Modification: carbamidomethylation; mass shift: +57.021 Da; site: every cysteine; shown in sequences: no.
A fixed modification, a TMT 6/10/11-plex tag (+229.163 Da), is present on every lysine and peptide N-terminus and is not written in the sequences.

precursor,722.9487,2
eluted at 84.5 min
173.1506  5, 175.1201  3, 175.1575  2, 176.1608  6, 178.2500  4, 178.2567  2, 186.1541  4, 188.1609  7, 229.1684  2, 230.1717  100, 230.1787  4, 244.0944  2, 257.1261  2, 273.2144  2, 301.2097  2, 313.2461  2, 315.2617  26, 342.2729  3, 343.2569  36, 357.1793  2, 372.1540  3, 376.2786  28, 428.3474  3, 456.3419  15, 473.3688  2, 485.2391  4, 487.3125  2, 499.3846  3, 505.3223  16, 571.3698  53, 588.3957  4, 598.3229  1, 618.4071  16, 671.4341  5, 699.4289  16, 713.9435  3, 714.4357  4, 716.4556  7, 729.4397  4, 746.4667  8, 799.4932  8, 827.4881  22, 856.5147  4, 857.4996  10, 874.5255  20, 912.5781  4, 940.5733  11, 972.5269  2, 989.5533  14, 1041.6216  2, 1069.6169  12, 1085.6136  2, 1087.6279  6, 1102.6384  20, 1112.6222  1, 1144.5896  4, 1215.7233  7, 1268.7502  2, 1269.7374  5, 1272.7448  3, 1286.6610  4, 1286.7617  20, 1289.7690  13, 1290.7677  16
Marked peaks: 376.2786 (y1+ +K), 505.3223 (y2+ +E), 618.4071 (y3+ +L), 746.4667 (y4+ +Q), 874.5255 (y5+ +Q), 989.5533 (y6+ +D), 1102.6384 (y7+ +L), 343.2569 (b1+ +I), 456.3419 (b2+ +L), 571.3698 (b3+ +D), 699.4289 (b4+ +Q), 827.4881 (b5+ +Q), 940.5733 (b6+ +L), 1069.6169 (b7+ +E), 487.3125 (y2-H2O+), 729.4397 (y4-NH3+), 856.5147 (y5-H2O+), 857.4996 (y5-NH3+), 972.5269 (y6-NH3+), 1085.6136 (y7-NH3+), 315.2617 (a1+), 428.3474 (a2+), 671.4341 (a4+), 799.4932 (a5+), 912.5781 (a6+), 1041.6216 (a7+), 713.9435 (prec-H2O++), 714.4357 (prec-NH3++), 244.0944 (int. DQ), 257.1261 (int. QQ), 357.1793 (int. LDQ), 372.1540 (int. DQQ), 485.2391 (int. LDQQ), 230.1717 (cleaved tag)
ID: ILDQQLEK, probability 0.99
Precursor error: +8.7 ppm
Share of listed intensity explained: 77%
Backbone bonds with an ion: 7 of 7
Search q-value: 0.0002
Taxon: Desulfitobacterium hafniense

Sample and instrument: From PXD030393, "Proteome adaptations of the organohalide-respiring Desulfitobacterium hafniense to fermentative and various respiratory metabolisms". The sample material stems from Desulfitobacterium hafniense DCB-2. Protease for the digest: trypsin. Spectra were recorded on Orbitrap Fusion Lumos using HCD fragmentation.